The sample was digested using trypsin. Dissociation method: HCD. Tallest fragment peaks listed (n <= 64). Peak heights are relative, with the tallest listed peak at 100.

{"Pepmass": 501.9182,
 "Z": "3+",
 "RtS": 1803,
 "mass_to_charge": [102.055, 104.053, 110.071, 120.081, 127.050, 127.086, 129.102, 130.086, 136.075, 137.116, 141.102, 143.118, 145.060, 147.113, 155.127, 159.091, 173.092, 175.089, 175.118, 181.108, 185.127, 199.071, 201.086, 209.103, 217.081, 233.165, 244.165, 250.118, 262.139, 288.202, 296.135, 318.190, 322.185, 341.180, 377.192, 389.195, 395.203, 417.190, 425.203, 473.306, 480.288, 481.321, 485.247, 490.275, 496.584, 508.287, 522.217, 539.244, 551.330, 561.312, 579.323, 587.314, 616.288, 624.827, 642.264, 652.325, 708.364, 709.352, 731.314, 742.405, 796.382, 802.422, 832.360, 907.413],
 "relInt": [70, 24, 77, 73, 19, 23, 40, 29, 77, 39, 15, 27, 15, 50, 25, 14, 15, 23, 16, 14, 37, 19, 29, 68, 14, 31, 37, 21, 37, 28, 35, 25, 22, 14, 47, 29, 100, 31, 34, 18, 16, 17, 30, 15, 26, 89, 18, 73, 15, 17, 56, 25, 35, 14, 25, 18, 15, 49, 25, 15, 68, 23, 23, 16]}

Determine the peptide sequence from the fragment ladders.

The precursor at m/z 501.9182 with charge 3+ has a neutral mass of 1502.733 Da.

y ladder (C-terminus first), start = water + proton (19.018):
y1 147.113: +128.095 = K
y2 262.139: +115.026 = D
y3 425.203: +163.064 = Y
y4 539.244: +114.041 = N
y5 652.325: +113.081 = L/I
y6 709.352: +57.027 = G
y7 796.382: +87.030 = S
The last y ion falls 707.36 short of MH+, which corresponds to a gap that this step does not resolve

b-ion ladder, read starting at the N-terminus, from a single proton (1.007):
b2 209.103: +208.096 = tentatively A + H, order unknown
b3 296.135: +87.032 = S
b4 395.203: +99.068 = V
b5 508.287: +113.084 = L/I
b6 579.323: +71.036 = A
b7 708.364: +129.041 = E

That gives <gap 208.096>SVLAESGLNYDK; these steps do not settle the rest. Leu and Ile weigh the same, so both are written L.

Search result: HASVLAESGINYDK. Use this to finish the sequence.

The gap of 208.096 is HA, calculated 208.096.
Total: 1502.737 Da calculated, 1502.733 Da from the precursor.

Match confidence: near certain
Peaks accounted for: 102.055: imm(E), 110.071: imm(H), 127.050: internal SG-H2O, 129.102: y1-H2O, 130.086: y1-NH3, 136.075: imm(Y), 145.060: internal SG, 147.113: y1, 173.092: internal AE-CO, 181.108: a2, 185.127: internal LA, 199.071: internal ES-H2O, 201.086: internal AE, 209.103: b2, 217.081: internal ES, 262.139: y2, 296.135: b3, 377.192: b4-H2O, 389.195: b8-H2O 2+, 395.203: b4, 425.203: y3, 480.288: a5, 490.275: b5-H2O, 508.287: b5, 522.217: y4-NH3, 539.244: y4, 551.330: a6, 561.312: b6-H2O, 579.323: b6, 652.325: y5, 708.364: b7, 709.352: y6, 796.382: y7, 907.413: y8-H2O